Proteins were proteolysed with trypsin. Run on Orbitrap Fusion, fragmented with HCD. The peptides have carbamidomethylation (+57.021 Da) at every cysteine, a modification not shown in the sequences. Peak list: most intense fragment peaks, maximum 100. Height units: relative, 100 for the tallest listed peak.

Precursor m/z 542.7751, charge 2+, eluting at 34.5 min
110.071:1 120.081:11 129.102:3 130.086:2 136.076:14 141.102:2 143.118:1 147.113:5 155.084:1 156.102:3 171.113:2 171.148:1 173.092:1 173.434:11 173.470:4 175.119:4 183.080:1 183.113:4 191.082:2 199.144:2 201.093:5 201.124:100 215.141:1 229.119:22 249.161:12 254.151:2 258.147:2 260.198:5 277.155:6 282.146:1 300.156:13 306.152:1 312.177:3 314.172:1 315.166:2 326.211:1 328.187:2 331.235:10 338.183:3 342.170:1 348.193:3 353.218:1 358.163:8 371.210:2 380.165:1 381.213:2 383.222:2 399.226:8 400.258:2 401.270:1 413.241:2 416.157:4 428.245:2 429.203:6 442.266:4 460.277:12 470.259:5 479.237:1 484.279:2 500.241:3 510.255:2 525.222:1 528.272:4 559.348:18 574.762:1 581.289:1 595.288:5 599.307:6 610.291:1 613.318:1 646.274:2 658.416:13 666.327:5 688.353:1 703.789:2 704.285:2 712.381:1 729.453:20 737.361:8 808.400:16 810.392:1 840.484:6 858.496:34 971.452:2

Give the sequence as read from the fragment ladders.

With m/z 542.7751 and charge 2+, the precursor has a neutral mass of 1083.536 Da.

The y ladder begins at 19.018 (water plus a proton) and is read from the C-terminus:
y1 175.119: +156.101 = R
y2 338.183: +163.064 = Y
y? 595.288: +257.105 = a gap that could be A + W, or E + Q
y? 666.327: +71.039 = A
y? 737.361: +71.034 = A
y? 808.400: +71.039 = A
y? 971.452: +163.052 = Y
Spacing between the final y ion and MH+: 113.09 = L/I

The b ions, taken from the N-terminus, build up from a proton (1.007):
b2 277.155: +276.148 = a gap that could be L/I + Y
b3 348.193: +71.038 = A

Reading, N- to C-terminus: LYAAA<257.105>YR (unresolved stretches are given as masses). Mass does not tell L from I, so L stands for either.

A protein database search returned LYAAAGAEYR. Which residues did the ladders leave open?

GAE weighs 257.101, for the gap of 257.105.
Total: 1083.535 Da calculated, 1083.536 Da from the precursor.

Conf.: 0.99
Ions assigned: 136.08 is Imm-Y; 175.12 is y1; 249.16 is a2; 277.16 is b2; 338.18 is y2; 348.19 is b3; 595.29 is y5; 666.33 is y6; 737.36 is y7; 808.40 is y8; 971.45 is y9